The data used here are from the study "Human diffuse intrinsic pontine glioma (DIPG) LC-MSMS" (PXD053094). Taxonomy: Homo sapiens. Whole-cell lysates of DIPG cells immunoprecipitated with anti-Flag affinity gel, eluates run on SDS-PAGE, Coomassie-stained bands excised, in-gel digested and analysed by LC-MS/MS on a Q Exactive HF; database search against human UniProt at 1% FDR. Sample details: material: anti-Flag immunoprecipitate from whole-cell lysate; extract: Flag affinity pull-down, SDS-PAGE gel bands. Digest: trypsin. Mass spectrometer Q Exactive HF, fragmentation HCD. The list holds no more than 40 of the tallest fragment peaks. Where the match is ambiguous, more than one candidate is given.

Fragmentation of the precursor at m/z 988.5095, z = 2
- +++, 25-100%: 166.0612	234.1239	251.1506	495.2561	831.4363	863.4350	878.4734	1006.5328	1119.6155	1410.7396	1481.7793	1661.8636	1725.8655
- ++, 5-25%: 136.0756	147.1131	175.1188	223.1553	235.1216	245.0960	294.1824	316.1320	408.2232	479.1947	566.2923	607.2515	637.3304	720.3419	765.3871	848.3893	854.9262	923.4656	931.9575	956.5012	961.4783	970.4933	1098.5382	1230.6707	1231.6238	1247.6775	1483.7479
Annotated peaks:
- 136.08: Imm-Y
- 147.11: y_1
- 223.16: a_2
- 245.10: PM[Oxidation] internal
- 251.15: b_2
- 294.18: y_2
- 316.13: PM[Oxidation]A internal
- 408.22: y_3
- 479.19: PM[Oxidation]AY internal
- 495.26: y_4
- 566.29: y_5
- 607.25: PM[Oxidation]AYQ internal
- 637.33: y_6
- 720.34: PM[Oxidation]AYQL internal
- 765.39: y_7
- 831.44: y_15-CH4SO 2+
- 854.93: y_15-NH3 2+
- 863.44: y_15 2+
- 878.47: y_8
- 931.96: y_16 2+
- 956.50: parent-CH4SO 2+
- 970.49: b_8
- 1006.53: y_9
- 1098.54: b_9
- 1119.62: y_10
- 1247.68: y_11
- 1410.74: b_12
- 1661.86: y_15-CH4SO
- 1725.87: y_15
Hits:
1) IHPM[Oxidation]AYQLQLQAASNFK, confident
Modifications: oxidation on M4 | Chemical formula: C89H138N24O25S | Theoretical neutral mass: 1974.9986 Da | Error: +3.0 ppm | Share of listed intensity explained: 81% | Bonds covered: 13 of 16 | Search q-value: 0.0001 | From protein: Casein kinase II subunit beta (CSNK2B, P67870) | Position in protein: 192-208 | Observed mass: 1975.004 Da | Order not fixed by the main ion series: P3-Y6